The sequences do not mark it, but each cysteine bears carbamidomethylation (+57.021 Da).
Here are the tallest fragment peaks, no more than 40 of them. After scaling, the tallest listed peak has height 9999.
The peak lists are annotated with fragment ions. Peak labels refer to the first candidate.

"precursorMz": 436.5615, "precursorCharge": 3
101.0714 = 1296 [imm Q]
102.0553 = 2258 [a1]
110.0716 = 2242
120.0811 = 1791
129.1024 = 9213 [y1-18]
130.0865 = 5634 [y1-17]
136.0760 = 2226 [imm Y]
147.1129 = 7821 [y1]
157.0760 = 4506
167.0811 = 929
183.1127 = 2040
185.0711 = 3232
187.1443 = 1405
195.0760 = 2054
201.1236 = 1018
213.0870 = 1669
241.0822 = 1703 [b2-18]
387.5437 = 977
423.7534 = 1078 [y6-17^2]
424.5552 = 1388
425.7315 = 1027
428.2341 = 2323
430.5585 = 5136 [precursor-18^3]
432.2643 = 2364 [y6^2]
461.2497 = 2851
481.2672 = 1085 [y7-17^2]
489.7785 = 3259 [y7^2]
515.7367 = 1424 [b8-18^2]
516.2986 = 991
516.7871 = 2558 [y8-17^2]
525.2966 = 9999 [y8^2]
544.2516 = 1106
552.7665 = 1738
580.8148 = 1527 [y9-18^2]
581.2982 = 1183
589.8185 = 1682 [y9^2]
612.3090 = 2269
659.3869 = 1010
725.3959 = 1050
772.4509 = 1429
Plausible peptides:
- EEADRYQRLK	99%
Modified residues: none
Chemical formula: C55H90N18O19
Monoisotopic mass: 1306.6630 Da
Precursor mass error: -0.2 ppm
Explained intensity: 60%
Protein match: Structural maintenance of chromosomes protein 1A (SMC1A, Q14683)
Location: 204-213
Taxon: Homo sapiens
Precursor neutral mass: 1306.663 Da
Stretches of unproven order: R5-L9

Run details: Organism: Homo sapiens. Experimental condition: method: Q Exactive, LC-MS/MS. Proteolytic enzyme: trypsin. Acquired with HCD fragmentation.